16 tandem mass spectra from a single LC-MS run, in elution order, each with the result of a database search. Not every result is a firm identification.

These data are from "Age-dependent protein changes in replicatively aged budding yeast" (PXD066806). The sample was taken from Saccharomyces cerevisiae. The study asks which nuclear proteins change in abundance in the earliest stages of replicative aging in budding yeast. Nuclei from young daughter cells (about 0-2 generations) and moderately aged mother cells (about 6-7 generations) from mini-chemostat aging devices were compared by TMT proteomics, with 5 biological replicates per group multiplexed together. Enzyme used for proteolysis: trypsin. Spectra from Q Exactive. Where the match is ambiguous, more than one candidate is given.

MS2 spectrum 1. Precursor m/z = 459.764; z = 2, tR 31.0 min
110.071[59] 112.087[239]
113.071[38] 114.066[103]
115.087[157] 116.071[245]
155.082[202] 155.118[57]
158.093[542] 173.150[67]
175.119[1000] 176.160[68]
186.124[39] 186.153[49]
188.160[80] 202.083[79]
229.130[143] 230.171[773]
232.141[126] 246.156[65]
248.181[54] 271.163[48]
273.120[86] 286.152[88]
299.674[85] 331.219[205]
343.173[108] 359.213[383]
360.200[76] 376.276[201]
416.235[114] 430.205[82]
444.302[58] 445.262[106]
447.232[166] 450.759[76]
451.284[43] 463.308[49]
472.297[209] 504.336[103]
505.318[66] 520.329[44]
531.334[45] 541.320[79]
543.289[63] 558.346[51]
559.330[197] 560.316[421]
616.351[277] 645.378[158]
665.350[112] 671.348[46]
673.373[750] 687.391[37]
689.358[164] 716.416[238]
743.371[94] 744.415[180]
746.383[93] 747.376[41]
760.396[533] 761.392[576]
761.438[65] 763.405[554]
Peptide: [TMT6plex]-ELSGGAR
Est. probability: 99%
Chemical formula: C35[13C]4H68N11[15N]O13
Annotated peaks: y1 (175.119), cleaved tag (230.171), b5 (673.373), y1-NH3 (158.093), y6 (560.316), b1 (359.213), b4 (616.351), immonium R-NH3 (112.087), a6 (716.416), b2 (472.297), a1 (331.219), b3 (559.330), b6 (744.415), y5 (447.232), a5 (645.378), y2-NH3 (229.130), y4-NH3 (343.173), y3-NH3 (286.152), int(SGGA) (273.120), y5-NH3 (430.205), int(SGG) (202.083), b3-H2O (541.320), p-H2O 2+ (450.759), y4 (360.200), y2 (246.156), y6-NH3 (543.289), a2 (444.302), a3 (531.334)

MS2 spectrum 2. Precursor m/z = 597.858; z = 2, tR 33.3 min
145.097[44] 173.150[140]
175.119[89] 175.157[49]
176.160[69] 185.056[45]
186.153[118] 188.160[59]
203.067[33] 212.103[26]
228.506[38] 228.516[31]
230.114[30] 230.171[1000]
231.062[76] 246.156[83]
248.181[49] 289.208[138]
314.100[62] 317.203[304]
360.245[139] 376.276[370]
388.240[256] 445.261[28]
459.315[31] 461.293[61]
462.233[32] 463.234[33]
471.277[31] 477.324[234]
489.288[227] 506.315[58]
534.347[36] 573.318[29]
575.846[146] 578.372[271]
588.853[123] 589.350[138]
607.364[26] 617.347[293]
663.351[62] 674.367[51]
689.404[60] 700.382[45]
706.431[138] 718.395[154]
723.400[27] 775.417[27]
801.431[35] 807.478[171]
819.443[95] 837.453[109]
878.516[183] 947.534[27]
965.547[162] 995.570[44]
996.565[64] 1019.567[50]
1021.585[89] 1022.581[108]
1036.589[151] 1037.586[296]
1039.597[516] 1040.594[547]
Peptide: [TMT6plex]-SATQTTK[TMT6plex]
Est. probability: 99%
Chemical formula: C45[13C]8H93N11[15N]2O17
Annotated peaks: cleaved tag (230.171), y1 (376.276), b1 (317.203), b4 (617.347), y3 (578.372), b2 (388.240), y2 (477.324), b3 (489.288), y6 (878.516), y5 (807.478), b5 (718.395), a2 (360.245), y4 (706.431), a1 (289.208), p-NH3 2+ (589.350), p-H2O 2+ (588.853), b6 (819.443), a3 (461.293), y4-NH3 (689.404), b5-H2O (700.382), b6-H2O (801.431), y2-H2O (459.315), b3-H2O (471.277), int(TQ) (230.114), int(TQ-H2O) (212.103)

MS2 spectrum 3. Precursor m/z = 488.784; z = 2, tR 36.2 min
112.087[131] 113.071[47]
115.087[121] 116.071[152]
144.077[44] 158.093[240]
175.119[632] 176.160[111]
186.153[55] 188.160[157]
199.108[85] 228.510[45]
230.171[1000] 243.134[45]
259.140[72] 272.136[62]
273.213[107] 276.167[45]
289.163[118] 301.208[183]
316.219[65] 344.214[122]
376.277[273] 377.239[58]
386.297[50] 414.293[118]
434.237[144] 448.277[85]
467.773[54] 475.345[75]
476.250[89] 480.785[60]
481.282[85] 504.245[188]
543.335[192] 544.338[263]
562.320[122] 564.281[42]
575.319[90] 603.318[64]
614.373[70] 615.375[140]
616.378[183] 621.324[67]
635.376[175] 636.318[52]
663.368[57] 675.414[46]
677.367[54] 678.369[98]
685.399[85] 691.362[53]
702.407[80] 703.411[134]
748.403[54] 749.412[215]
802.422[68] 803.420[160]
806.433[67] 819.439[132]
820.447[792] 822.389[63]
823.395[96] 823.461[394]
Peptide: [TMT6plex]-AIEASTR
Est. probability: 99%
Chemical formula: C38[13C]4H74N11[15N]O14
Annotated peaks: cleaved tag (230.171), y1 (175.119), y1-NH3 (158.093), b3 (543.335), b1 (301.208), y4 (434.237), immonium R-NH3 (112.087), b2 (414.293), a1 (273.213), y2-NH3 (259.140), b4 (614.373), a2 (386.297), y2 (276.167)

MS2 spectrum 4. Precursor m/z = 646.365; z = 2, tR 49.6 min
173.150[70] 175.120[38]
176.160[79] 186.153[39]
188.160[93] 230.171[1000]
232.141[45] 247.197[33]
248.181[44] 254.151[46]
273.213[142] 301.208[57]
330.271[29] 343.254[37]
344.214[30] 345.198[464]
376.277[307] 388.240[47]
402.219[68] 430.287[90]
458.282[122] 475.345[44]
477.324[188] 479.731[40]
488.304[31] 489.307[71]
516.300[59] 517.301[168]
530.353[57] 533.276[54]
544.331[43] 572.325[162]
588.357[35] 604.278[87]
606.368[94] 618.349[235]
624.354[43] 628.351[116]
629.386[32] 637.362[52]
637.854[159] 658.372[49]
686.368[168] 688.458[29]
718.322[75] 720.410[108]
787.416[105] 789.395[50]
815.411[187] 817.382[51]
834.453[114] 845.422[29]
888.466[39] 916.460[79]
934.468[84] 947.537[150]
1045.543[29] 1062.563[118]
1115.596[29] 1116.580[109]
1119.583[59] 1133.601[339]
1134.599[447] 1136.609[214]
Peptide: [TMT6plex]-DLNNETK[TMT6plex]
Est. probability: 99%
Chemical formula: C49[13C]8H96N12[15N]2O19
Annotated peaks: cleaved tag (230.171), b1 (345.198), y1 (376.277), y2 (477.324), b5 (815.411), b4 (686.368), b3 (572.325), p-NH3 2+ (637.854), y6 (947.537), b2 (458.282), y5 (834.453), y4 (720.410), a5 (787.416), y3 (606.368), a2 (430.287), b6 (916.460), p-H2O 2+ (637.362), a4 (658.372), a3 (544.331), a6 (888.466), y3-H2O (588.357)

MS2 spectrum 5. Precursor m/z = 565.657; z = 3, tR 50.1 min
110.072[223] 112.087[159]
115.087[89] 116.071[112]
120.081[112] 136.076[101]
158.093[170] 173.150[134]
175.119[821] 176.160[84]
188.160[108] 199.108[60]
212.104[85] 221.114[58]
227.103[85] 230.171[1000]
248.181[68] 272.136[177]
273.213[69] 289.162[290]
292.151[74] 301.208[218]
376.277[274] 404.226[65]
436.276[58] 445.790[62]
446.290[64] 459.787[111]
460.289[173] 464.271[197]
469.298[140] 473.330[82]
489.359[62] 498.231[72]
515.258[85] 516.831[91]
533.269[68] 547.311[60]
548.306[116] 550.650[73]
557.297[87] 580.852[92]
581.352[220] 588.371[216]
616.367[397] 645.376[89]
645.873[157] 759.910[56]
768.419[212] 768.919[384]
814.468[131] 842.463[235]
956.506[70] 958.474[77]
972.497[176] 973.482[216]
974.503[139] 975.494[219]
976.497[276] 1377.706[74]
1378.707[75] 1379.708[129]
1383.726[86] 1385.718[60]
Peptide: [TMT6plex]-TK[TMT6plex]TELEETQR isolated at M+2
Est. probability: 60%
Annotated peaks: cleaved tag (230.171), y1 (175.119), b6 2+ 13C (581.352), b4 2+ 13C (460.289), y1-NH3 (158.093), immonium R-NH3 (112.087), b7 2+ 13C (645.873), b4 2+ (459.787), b6 2+ (580.852), b7 2+ (645.376), y4-H2O (515.258), y4 (533.269), y3 (404.226)

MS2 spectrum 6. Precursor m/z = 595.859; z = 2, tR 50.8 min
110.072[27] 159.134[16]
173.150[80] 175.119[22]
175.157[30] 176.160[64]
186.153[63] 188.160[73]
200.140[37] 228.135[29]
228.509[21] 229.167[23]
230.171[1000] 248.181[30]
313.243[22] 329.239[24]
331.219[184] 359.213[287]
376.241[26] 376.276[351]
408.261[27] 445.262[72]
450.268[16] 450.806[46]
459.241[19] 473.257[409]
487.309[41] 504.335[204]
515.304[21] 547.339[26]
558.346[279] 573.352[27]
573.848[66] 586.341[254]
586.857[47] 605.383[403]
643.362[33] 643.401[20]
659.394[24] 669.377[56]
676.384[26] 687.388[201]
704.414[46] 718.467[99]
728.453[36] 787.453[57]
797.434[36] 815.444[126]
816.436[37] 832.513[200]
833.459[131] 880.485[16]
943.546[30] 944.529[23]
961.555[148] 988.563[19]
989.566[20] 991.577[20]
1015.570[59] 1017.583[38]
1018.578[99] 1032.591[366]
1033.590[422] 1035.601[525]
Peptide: [TMT6plex]-ENLTAGK[TMT6plex]
Est. probability: 50%
Runners-up: [TMT6plex]-NELTAGK[TMT6plex] (25%)
The order of two neighbouring residues is in doubt.
Annotated peaks, assuming the first: cleaved tag (230.171), b2 (473.257), y4 (605.383), y1 (376.276), b1 (359.213), a3 (558.346), b3 (586.341), y3 (504.335), b4 (687.388), y6 (832.513), a1 (331.219), b6 (815.444), y5 (718.467), a2 (445.262), a6 (787.453), b4-H2O (669.377), p-H2O 2+ (586.857), y3-NH3 (487.309), int(NL-CO) (200.140), b6-H2O (797.434), int(NL) (228.135), a4 (659.394)

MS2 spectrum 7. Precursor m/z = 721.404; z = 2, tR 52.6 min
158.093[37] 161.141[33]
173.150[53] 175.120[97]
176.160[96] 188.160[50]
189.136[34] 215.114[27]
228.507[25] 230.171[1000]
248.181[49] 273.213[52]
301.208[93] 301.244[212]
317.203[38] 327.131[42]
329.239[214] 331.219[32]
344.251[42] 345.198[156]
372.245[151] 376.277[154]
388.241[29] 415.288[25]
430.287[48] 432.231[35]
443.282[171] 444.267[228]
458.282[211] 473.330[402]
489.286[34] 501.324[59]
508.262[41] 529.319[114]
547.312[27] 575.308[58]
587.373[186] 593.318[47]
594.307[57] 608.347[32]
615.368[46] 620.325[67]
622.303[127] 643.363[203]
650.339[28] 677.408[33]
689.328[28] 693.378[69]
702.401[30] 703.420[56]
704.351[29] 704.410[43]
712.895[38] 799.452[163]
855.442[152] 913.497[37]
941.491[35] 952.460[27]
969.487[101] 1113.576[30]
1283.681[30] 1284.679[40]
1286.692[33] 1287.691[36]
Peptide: [TMT6plex]-VEANPDNPK[TMT6plex]
Est. probability: 99%
Chemical formula: C57[13C]8H106N14[15N]2O20
Annotated peaks: cleaved tag (230.171), y2 (473.330), b1 (329.239), a1 (301.244), b2 (458.282), b4 (643.363), y3 (587.373), y5 (799.452), y1 (376.277), b6 (855.442), b3 (529.319), b7 (969.487), a3 (501.324), a2 (430.287), a4 (615.368), int(NPD) (327.131), p-NH3 2+ (712.895), y6 (913.497), a7 (941.491), y4 (702.401), y8 (1113.576), b7-NH3 (952.460)

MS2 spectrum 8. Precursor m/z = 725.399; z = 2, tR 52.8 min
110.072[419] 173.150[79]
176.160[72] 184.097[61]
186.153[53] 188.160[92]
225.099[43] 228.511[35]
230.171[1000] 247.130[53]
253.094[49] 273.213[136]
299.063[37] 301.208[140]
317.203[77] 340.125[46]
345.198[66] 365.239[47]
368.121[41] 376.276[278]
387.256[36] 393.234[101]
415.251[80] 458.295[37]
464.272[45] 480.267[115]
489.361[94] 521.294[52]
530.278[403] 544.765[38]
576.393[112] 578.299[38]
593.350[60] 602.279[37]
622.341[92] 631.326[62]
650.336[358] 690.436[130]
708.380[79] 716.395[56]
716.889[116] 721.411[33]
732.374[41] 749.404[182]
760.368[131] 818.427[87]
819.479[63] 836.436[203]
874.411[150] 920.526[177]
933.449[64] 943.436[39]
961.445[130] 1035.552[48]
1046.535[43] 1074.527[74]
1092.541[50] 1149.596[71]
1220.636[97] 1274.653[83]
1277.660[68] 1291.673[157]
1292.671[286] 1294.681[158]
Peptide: [TMT6plex]-ANDTENSLK[TMT6plex]
Est. probability: 80%
Runners-up: [TMT6plex]-ANDTENSIK[TMT6plex] (15%)
Mass alone cannot separate the I and L versions.
Annotated peaks, assuming the first: cleaved tag (230.171), b3 (530.278), y1 (376.276), y6 (920.526), b6 (874.411), b1 (301.208), a1 (273.213), b5 (760.368), b7 (961.445), y4 (690.436), p-NH3 2+ (716.889), y3 (576.393), y2 (489.361), b2 (415.251), b8 (1074.527), y8 (1149.596), a7 (933.449), y5 (819.479), b4 (631.326), p-H2O 2+ (716.395), y7 (1035.552), a8 (1046.535), a5 (732.374), b7-H2O (943.436), a2 (387.256)

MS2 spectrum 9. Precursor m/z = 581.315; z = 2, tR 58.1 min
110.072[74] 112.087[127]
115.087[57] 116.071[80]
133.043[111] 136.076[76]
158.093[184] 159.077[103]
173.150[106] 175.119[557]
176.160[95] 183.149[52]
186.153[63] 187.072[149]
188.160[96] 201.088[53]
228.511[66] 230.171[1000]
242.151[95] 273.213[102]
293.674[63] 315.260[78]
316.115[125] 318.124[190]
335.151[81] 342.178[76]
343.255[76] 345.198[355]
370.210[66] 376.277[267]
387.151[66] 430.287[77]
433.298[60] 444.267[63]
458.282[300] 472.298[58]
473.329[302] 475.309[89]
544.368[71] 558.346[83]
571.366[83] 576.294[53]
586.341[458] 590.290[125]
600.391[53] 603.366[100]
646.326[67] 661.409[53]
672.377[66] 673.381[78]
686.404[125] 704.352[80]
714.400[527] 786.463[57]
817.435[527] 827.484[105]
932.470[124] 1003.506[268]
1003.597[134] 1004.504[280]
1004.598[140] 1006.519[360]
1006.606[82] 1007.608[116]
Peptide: [TMT6plex]-DLQQIC[Carbamidomethyl]R
Est. probability: 99%
Chemical formula: C45[13C]4H85N14[15N]O15S
Annotated peaks: cleaved tag (230.171), y1 (175.119), b4 (714.400), y6 (817.435), b3 (586.341), b1 (345.198), b2 (458.282), y2-NH3 (318.124), y1-NH3 (158.093), immonium R-NH3 (112.087), a4 (686.404), immonium C(cam) (133.043), b5 (827.484), a3 (558.346), y2 (335.151), y5 (704.352), a2 (430.287), int(LQQ) (370.210), y4 (576.294)

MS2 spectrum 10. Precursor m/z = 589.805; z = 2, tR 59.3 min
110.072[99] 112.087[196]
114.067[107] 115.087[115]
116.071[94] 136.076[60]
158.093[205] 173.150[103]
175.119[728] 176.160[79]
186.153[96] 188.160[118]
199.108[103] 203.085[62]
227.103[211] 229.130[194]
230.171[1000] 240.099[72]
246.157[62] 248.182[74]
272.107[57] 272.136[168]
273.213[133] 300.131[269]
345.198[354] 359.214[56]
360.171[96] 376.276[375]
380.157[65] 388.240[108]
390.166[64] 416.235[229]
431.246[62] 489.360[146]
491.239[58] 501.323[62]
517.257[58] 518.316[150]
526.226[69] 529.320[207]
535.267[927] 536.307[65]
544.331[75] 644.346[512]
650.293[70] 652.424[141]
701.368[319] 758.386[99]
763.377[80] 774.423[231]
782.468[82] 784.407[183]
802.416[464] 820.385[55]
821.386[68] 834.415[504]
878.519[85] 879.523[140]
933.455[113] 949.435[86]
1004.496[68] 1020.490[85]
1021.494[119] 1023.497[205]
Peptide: [TMT6plex]-DALDGTMAR
Est. probability: 99%
Chemical formula: C45[13C]4H84N13[15N]O17S
Annotated peaks: cleaved tag (230.171), y5 (535.267), y1 (175.119), b4 (644.346), y8 (834.415), b6 (802.416), b1 (345.198), b5 (701.368), a6 (774.423), b2 (416.235), b3 (529.320), y1-NH3 (158.093), immonium R-NH3 (112.087), y2-NH3 (229.130), b6-H2O (784.407), b7 (933.455), a2 (388.240), y3-NH3 (360.171), y7 (763.377), y6 (650.293), b8 (1004.496), int(MA) (203.085), y2 (246.157), a3 (501.323), y5-H2O (517.257)

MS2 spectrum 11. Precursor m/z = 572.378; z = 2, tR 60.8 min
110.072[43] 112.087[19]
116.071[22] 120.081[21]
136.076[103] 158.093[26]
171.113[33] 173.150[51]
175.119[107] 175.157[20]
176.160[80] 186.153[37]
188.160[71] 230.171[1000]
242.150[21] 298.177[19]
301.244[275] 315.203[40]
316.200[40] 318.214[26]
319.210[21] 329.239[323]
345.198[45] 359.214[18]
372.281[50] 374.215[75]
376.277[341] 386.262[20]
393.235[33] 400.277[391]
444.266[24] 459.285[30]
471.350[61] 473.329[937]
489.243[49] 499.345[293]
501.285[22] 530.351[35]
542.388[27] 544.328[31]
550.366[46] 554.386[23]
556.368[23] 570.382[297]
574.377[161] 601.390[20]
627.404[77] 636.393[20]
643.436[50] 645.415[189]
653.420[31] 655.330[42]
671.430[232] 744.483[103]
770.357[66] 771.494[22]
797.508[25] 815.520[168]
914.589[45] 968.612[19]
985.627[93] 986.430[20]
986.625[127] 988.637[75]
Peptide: [TMT6plex]-VAVATPK[TMT6plex]
Est. probability: 99%
Chemical formula: C47[13C]8H96N10[15N]2O13
Annotated peaks: cleaved tag (230.171), y2 (473.329), b2 (400.277), y1 (376.277), b1 (329.239), b4 (570.382), b3 (499.345), a1 (301.244), b5 (671.430), y4 (645.415), y6 (815.520), y3 (574.377), y5 (744.483), y4-H2O (627.404), a3 (471.350), a5 (643.436), a2 (372.281), int(AV) (171.113), b5-H2O (653.420), a4 (542.388), y6-H2O (797.508), y3-H2O (556.368), int(AVA) (242.150)

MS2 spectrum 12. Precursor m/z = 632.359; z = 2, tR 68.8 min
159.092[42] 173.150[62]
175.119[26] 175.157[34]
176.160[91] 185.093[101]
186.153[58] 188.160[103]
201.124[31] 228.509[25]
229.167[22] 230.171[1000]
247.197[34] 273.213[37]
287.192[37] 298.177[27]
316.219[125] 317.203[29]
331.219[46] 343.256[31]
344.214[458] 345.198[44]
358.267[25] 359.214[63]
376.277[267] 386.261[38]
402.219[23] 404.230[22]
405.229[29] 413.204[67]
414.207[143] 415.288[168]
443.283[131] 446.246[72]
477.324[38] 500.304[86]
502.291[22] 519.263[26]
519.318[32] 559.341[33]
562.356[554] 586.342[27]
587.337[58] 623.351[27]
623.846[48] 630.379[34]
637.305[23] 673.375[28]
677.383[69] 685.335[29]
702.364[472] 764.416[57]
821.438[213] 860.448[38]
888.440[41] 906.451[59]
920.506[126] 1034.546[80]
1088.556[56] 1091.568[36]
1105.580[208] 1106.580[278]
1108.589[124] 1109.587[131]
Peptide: [TMT6plex]-NVGSDWK[TMT6plex]
Est. probability: 99%
Chemical formula: C51[13C]8H92N12[15N]2O16
Annotated peaks: cleaved tag (230.171), y2 (562.356), b5 (702.364), b1 (344.214), y1 (376.277), y5 (821.438), a2 (415.288), b2 (443.283), y6 (920.506), a1 (316.219), b3 (500.304), y3 (677.383), b4 (587.337), y4 (764.416), p-NH3 2+ (623.846), immonium W (159.092), b6 (888.440), a6 (860.448), a4 (559.341), b5-NH3 (685.335), p-H2O 2+ (623.351), y1-H2O (358.267), y5-H2O 2+ (402.219)

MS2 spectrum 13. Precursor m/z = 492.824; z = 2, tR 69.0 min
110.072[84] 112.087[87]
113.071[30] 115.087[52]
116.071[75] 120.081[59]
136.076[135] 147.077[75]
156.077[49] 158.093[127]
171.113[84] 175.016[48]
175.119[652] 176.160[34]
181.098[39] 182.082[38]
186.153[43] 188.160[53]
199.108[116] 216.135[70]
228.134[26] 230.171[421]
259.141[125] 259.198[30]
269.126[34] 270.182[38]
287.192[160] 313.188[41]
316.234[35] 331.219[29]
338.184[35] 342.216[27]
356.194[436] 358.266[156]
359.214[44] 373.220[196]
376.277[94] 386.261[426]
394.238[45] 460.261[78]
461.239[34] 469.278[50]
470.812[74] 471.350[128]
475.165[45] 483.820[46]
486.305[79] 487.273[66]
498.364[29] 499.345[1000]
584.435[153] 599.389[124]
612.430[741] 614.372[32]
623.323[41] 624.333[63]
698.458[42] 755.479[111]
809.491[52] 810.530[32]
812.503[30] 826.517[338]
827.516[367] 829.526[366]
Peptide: [TMT6plex]-GVLLPTR
Est. probability: 95%
Chemical formula: C42[13C]4H82N11[15N]O11
Annotated peaks: b3 (499.345), b4 (612.430), y1 (175.119), y3-NH3 (356.194), b2 (386.261), cleaved tag (230.171), y3 (373.220), b1 (287.192), a2 (358.266), a4 (584.435), a3 (471.350), y1-NH3 (158.093), y2-NH3 (259.141), y5 (599.389), int(PT) (199.108), immonium R-NH3 (112.087), int(PT-CO) (171.113), y4 (486.305), y4-NH3 (469.278), p-H2O 2+ (483.820), y6 (698.458), int(PT-H2O) (181.098), b6 (810.530), a1 (259.198)

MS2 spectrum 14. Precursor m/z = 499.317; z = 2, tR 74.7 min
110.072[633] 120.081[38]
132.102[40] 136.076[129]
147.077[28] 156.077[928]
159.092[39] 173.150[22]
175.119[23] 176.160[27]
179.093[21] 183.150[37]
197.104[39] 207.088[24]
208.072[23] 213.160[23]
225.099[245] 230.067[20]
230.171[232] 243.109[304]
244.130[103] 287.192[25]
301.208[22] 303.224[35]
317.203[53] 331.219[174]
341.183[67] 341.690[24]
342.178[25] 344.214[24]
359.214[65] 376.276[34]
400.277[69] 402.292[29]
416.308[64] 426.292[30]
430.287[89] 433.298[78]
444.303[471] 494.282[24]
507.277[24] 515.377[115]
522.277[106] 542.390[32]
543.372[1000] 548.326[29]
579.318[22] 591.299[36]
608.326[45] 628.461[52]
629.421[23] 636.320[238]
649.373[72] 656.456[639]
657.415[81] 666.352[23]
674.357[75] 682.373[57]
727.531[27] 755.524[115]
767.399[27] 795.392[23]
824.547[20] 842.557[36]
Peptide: [TMT6plex]-TLVLVSH
Est. probability: 98%
Chemical formula: C43[13C]4H81N10[15N]O12
Annotated peaks: b3 (543.372), y1 (156.077), b4 (656.456), immonium H (110.072), b2 (444.303), y2 (243.109), y2-H2O (225.099), cleaved tag (230.171), b1 (331.219), a3 (515.377), b5 (755.524), a2 (416.308), a4 (628.461), b6 (842.557), a1 (303.224), b2-H2O (426.292), a5 (727.531), y3 (342.178), int(LV) (213.160), b6-H2O (824.547)

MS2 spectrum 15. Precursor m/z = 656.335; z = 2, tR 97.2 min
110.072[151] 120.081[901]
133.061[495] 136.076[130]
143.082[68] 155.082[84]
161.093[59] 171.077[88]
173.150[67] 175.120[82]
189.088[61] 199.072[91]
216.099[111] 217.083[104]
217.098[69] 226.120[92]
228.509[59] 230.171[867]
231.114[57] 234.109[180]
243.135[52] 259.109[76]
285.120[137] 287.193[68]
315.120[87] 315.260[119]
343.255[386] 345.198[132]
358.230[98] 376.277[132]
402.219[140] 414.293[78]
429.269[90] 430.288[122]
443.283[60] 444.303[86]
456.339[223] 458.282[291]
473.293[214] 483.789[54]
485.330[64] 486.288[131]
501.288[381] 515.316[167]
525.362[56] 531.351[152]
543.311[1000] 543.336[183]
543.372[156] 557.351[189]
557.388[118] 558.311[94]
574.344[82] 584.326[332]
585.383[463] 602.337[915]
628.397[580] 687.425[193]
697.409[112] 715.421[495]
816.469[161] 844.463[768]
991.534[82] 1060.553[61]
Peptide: [TMT6plex]-DGVTIEFSTN
Est. probability: 99%
Chemical formula: C54[13C]4H91N12[15N]O21
Annotated peaks: b4 (602.337), immonium F (120.081), cleaved tag (230.171), b6 (844.463), y1 (133.061), b5 (715.421), b3 (501.288), b4-H2O (584.326), a3 (473.293), a5 (687.425), y2 (234.109), a6 (816.469), b2 (402.219), b1 (345.198), b5-H2O (697.409), y2-H2O (216.099), y2-NH3 (217.083), int(ST-H2O) (171.077), a4 (574.344), b7 (991.534), int(ST) (189.088), b8-H2O (1060.553), int(ST-CO) (161.093), int(IE) (243.135)

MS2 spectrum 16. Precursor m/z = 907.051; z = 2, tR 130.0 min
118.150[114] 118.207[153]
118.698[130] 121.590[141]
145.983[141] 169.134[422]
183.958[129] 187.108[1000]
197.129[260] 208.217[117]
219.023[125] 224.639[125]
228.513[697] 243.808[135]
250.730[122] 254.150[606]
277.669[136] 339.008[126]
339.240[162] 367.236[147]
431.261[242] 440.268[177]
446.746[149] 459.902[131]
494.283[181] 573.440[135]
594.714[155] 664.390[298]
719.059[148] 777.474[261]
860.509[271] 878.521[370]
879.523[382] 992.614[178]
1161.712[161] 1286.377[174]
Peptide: [TMT6plex]-YTLGITIIGVPVGLPA
Est. probability: 85%
Chemical formula: C84[13C]4H146N17[15N]O22
Annotated peaks: y2 (187.108), int(GVP) (254.150), b6 13C (879.523), b6 (878.521), b4 (664.390), b6-H2O (860.509), b5 (777.474), b2 (494.283), b9 (1161.712), int(IGVP) (367.236)